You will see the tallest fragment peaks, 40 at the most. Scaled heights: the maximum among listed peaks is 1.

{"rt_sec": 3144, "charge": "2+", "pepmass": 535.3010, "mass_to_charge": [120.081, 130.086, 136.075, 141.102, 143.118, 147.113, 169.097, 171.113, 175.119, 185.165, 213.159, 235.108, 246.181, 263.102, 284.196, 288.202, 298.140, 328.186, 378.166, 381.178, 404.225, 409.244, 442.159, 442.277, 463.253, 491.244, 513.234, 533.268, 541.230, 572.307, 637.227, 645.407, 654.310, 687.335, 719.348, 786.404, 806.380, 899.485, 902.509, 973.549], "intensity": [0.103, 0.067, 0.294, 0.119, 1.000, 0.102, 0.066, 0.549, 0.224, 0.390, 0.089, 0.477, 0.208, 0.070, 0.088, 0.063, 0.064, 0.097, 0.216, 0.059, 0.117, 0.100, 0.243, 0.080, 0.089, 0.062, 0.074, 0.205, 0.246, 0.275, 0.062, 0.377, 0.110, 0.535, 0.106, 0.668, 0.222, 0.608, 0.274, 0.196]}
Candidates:
- AVIVDYYVK: 0.99
Explained intensity: 64% | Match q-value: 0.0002 | Source protein: Protein HflC (THSYN_15665, A0A2K8U9J6) | Neutral mass: 1068.587 Da | Residues the ladder does not order: A1-V2
Peak assignments:
143.118  a2
786.404  y6
899.485  y7
171.113  b2
687.335  y5
185.165  VI-CO internal
136.075  imm. Y
572.307  y4
541.230  VDYY internal
442.159  DYY internal
378.166  VDY internal
246.181  y2
147.113  y1
409.244  y3
328.186  IVD internal
213.159  VI internal
284.196  b3
130.086  y1-NH3

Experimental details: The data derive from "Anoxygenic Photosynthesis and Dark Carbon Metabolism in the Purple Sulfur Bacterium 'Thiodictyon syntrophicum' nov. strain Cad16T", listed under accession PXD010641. The sample material stems from Candidatus Thiodictyon syntrophicum str. Cad16. Peptides were produced with trypsin as the protease. Run on Q Exactive, fragmented with HCD.